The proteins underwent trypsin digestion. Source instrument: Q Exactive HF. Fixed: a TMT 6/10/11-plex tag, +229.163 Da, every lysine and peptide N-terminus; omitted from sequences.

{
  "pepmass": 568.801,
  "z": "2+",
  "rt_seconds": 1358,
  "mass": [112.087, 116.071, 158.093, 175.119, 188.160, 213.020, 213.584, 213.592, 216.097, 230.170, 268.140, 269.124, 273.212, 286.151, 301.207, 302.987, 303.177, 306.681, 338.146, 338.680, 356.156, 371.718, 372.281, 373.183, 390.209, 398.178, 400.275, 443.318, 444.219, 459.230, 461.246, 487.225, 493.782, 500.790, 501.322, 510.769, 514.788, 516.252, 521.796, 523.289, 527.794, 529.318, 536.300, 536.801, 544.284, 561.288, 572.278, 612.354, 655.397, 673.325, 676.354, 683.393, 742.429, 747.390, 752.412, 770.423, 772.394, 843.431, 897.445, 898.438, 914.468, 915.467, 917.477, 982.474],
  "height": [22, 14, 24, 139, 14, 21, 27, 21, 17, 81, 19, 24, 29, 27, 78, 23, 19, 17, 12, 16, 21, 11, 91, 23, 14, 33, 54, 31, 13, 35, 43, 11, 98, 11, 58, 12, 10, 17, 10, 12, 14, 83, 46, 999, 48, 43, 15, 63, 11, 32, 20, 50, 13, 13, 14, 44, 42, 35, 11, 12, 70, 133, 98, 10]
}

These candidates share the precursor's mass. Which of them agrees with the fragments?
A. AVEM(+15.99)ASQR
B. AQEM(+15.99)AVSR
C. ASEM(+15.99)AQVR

Option A.

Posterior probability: 99%
Peak annotations: 175.119 y1 +R | 303.177 y2 +Q | 390.209 y3 +S | 461.246 y4 +A | 301.207 b1 +A | 400.275 b2 +V | 529.318 b3 +E | 676.354 b4 +M(+15.99) | 747.390 b5 +A | 158.093 y1-NH3 | 286.151 y2-NH3 | 373.183 y3-NH3 | 444.219 y4-NH3 | 544.284 y5-CH4SO | 673.325 y6-CH4SO | 772.394 y7-CH4SO | 612.354 b4-CH4SO | 683.393 b5-CH4SO | 770.423 b6-CH4SO | 273.212 a1 | 372.281 a2 | 501.322 a3 | 536.801 p-CH4SO++ | 112.087 imm(R-NH3) | 230.170 whole tag